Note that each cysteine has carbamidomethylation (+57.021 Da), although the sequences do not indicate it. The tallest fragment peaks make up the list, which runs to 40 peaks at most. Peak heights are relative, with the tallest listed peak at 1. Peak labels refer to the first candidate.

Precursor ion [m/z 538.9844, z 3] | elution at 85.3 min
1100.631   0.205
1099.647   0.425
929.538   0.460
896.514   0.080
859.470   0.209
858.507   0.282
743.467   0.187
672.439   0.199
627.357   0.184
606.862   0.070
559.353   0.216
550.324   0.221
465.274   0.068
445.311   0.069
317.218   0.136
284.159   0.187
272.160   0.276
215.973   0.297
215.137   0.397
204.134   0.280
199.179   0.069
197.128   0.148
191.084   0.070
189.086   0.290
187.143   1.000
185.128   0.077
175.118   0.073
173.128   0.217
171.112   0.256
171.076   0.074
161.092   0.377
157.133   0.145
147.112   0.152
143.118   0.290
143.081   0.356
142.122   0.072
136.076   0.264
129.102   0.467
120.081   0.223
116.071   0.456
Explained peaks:
| m/z | ion |
|---|---|
| 147.112 | y1 |
| 204.134 | y2 |
| 317.218 | y3 |
| 445.311 | y4 |
| 559.353 | y5 |
| 672.439 | y6 |
| 743.467 | y7 |
| 858.507 | y8 |
| 929.538 | y9 |
| 465.274 | y9++ |
| 1099.647 | y11 |
| 550.324 | y11++ |
| 606.862 | y12++ |
| 189.086 | b2 |
| 129.102 | y1-H2O |
| 171.076 | b2-H2O |
| 284.159 | b3-H2O |
| 161.092 | a2 |
| 272.160 | int(TIG) |
First choice: STITIGLADALNKIGK - 99%
Mods: none
Molecular formula: C71H127N19O23
Theoretical neutral mass: 1613.9352 Da
Explained intensity: 47%
Bond coverage: 12 of 15
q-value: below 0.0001
Source protein: Formate--tetrahydrofolate ligase (fhs, Q59925)
Taxon: Streptococcus mutans
Order taken from the database: S1-T2, I3-T4, G6-L7

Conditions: Biological source: Streptococcus mutans serotype C. The sample: material: cytoplasmic membrane; medium: Terleckyj defined medium; genotype: srtA deletion. The proteins had been digested by trypsin. Instrument | Q Exactive HF.